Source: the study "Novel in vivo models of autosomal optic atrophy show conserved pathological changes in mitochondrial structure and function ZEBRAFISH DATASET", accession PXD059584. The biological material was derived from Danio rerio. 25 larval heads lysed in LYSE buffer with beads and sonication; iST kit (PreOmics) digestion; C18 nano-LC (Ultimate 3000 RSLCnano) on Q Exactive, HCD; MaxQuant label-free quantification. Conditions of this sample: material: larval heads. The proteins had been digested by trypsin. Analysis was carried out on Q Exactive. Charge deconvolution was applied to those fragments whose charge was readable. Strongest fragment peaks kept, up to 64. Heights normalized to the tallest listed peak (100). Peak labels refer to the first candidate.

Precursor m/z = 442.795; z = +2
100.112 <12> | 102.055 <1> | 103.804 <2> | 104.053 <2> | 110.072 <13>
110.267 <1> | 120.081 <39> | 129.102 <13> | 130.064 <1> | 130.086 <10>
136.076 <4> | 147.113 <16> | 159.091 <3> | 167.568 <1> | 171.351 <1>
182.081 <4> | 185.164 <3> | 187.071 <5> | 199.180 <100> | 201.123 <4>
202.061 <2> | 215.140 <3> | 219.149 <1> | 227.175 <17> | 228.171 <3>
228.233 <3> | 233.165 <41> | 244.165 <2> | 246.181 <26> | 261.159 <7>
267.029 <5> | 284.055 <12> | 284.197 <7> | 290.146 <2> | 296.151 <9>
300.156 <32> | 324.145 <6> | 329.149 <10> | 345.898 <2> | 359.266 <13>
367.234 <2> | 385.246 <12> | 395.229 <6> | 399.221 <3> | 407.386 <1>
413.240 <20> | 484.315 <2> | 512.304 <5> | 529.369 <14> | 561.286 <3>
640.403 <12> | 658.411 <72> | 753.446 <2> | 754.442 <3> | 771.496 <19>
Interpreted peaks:
- y1 +K, 147.113
- y2 +V, 246.181
- y3 +I, 359.266
- y5 +GI, 529.369
- y6 +E, 658.411
- y7 +I, 771.496
- b2 +LI, 227.175
- b4 +EG, 413.240
- y1-H2O, 129.102
- y1-NH3, 130.086
- y2-H2O, 228.171
- y6-H2O, 640.403
- b4-H2O, 395.229
- a2, 199.180
- a4, 385.246
- internal-EG, 187.071
- internal-GII, 284.197
- internal-IEG, 300.156
- imm(E), 102.055
Top hit: LIEGIIVK
Conf.: 0.98
PTMs: none
Theoretical neutral mass: 883.5743 Da
Intensity explained: 65%
Bonds covered: 7 of 7
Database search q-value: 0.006
Residues whose order the peaks leave open: none